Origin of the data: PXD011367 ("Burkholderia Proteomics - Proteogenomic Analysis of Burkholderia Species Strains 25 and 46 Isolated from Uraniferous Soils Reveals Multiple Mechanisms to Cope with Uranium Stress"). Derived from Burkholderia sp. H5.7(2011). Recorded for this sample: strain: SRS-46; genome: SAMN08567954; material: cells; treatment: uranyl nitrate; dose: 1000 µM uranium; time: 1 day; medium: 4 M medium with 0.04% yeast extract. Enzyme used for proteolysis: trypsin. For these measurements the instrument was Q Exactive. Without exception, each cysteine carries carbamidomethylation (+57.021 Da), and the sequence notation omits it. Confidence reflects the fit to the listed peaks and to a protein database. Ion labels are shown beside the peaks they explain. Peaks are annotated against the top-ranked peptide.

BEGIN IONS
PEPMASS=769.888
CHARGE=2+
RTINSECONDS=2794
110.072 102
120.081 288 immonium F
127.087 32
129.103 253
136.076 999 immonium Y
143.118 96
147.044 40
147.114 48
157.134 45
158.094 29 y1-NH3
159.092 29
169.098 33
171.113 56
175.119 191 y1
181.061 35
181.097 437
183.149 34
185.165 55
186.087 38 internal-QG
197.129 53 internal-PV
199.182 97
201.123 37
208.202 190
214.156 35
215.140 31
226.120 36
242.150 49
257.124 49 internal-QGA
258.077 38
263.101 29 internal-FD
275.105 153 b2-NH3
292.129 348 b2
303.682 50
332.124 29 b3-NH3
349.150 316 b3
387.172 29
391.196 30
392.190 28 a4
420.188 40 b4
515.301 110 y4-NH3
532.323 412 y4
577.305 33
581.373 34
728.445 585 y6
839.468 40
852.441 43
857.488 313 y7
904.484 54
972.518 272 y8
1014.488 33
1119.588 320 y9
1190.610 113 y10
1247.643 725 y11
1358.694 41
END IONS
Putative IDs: {"YQGAFDEPVPLFR": 0.99}
PTMs: none
Calculated mass: 1537.7565 Da
Matched intensity: 71%
Bond coverage: 8 of 12
Measured neutral mass: 1537.761 Da
Stretches of unproven order: Y1-Q2, P8-V9, P10-F12